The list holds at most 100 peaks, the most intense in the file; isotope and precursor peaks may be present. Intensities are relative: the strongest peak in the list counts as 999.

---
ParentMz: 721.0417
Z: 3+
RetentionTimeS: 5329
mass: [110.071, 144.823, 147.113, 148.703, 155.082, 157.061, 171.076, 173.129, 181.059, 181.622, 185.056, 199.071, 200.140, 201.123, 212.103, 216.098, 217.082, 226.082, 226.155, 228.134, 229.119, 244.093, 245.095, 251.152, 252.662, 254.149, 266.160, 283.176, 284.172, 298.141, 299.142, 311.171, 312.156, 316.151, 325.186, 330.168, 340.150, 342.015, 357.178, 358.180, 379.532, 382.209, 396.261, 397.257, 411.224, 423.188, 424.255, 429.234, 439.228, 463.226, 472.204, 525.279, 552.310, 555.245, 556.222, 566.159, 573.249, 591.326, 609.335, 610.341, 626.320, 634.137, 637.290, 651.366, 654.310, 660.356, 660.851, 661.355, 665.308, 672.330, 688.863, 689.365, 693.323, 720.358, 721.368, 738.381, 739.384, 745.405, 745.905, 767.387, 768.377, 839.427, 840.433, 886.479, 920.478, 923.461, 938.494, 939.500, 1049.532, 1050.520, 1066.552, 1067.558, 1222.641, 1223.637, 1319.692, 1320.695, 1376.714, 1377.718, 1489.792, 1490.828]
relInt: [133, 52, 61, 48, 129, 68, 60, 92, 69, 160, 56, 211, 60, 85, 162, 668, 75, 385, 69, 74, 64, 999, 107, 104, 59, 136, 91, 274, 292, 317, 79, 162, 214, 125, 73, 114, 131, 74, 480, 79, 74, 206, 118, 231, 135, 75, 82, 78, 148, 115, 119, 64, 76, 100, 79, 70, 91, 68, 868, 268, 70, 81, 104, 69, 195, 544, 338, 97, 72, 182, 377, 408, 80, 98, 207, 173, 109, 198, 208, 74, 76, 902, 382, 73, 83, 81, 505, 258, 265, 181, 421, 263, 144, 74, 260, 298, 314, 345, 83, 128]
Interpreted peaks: 147.11 is y1 +K | 284.17 is y2 +H | 397.26 is y3 +L | 609.34 is y5 +PD | 738.38 is y6 +E | 839.43 is y7 +T | 938.49 is y8 +V | 1066.55 is y9 +Q | 1222.64 is y11 +GV | 1319.69 is y12 +P | 660.36 is y12 2+ | 1376.71 is y13 +G | 688.86 is y13 2+ | 1489.79 is y14 +L | 745.41 is y14 2+ | 244.09 is b2 +NE | 357.18 is b3 +L | 472.20 is b4 +D | 573.25 is b5 +T | 266.16 is y2-H2O | 591.33 is y5-H2O | 920.48 is y8-H2O | 1049.53 is y9-NH3 | 226.08 is b2-H2O | 340.15 is b3-NH3 | 555.25 is b5-H2O | 556.22 is b5-NH3 | 654.31 is b6-H2O | 767.39 is b7-H2O | 768.38 is b7-NH3 | 216.10 is a2 | 155.08 is int. GP | 173.13 is int. TV-CO | 199.07 is int. DT-H2O | 200.14 is int. VQ-CO | 201.12 is int. TV | 212.10 is int. GPG | 217.08 is int. DT | 228.13 is int. VQ | 229.12 is int. LD | 251.15 is int. LH | 254.15 is int. PGV | 298.14 is int. DTV-H2O | 311.17 is int. GPGV | 312.16 is int. LDT-H2O | 316.15 is int. DTV | 325.19 is int. LGPG | 330.17 is int. LDT | 382.21 is int. PGVQ | 429.23 is int. LDTV | 110.07 is Imm-H | 245.10 is b2 isotope | 299.14 is int. DTV-H2O isotope | 358.18 is b3 isotope | 610.34 is y5 isotope | 660.85 is y12 2+ isotope | 661.36 is y12 2+ 2nd isotope | 689.37 is y13 2+ isotope | 739.38 is y6 isotope | 745.91 is y14 2+ isotope | 840.43 is y7 isotope | 939.50 is y8 isotope | 1067.56 is y9 isotope | 1223.64 is y11 isotope | 1320.70 is y12 isotope | 1377.72 is y13 isotope
Candidate sequences: {"NELDTVLGPGVQVTEPDLHK": "low, 50%", "NEIDTVLGPGVQVTEPDLHK": "low, 50%"}
The I/L forms fit the peaks equally well.

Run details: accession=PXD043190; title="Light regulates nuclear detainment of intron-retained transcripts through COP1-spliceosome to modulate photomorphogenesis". The sample was obtained from Arabidopsis thaliana. Digested with trypsin. For these measurements the instrument was Orbitrap Fusion and fragmentation was done by HCD.